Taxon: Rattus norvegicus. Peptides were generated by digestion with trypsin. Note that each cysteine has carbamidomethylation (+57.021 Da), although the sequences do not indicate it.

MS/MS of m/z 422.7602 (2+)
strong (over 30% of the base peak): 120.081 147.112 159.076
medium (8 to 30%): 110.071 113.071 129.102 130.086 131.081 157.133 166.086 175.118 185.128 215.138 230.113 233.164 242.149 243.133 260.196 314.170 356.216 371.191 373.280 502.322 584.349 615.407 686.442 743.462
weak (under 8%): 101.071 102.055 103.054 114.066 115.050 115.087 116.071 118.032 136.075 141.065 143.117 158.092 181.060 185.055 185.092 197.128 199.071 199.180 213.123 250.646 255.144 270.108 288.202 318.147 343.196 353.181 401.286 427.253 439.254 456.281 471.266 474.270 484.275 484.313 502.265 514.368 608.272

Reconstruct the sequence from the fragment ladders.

The precursor appears at m/z 422.7602 with charge 2+; its neutral mass is 843.506 Da.

y-ion series, C-terminus onward, starting at 19.018 (water plus a proton):
y1 147.112: +128.094 = K
y2 260.196: +113.084 = L/I
y3 373.280: +113.084 = L/I
y4 502.322: +129.042 = E
y5 615.407: +113.085 = L/I
y6 686.442: +71.035 = A
y7 743.462: +57.020 = G
Step from the final y ion to the whole peptide (MH+): 101.05 = T

The b series is read from the N-terminus and starts from a proton (1.007):
b2 159.076: +158.069 = a gap that could be A + S, or G + T
b3 230.113: +71.037 = A
b4 343.196: +113.083 = L/I

Peptide match TGALELLK; calc. mass 843.507 Da. Telling L from I takes more than these masses.

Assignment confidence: confident
Ions assigned:
- y1, 147.112
- y2, 260.196
- y3, 373.280
- y4, 502.322
- y5, 615.407
- y6, 686.442
- y7, 743.462
- b2, 159.076
- b3, 230.113
- b4, 343.196
- y1-H2O, 129.102
- y1-NH3, 130.086
- y4-H2O, 484.313
- b2-H2O, 141.065
- a2, 131.081
- int(GAL), 242.149
- int(ALE), 314.170
- int(LEL), 356.216
- int(GALE), 371.191
- int(ALEL), 427.253
- E immonium, 102.055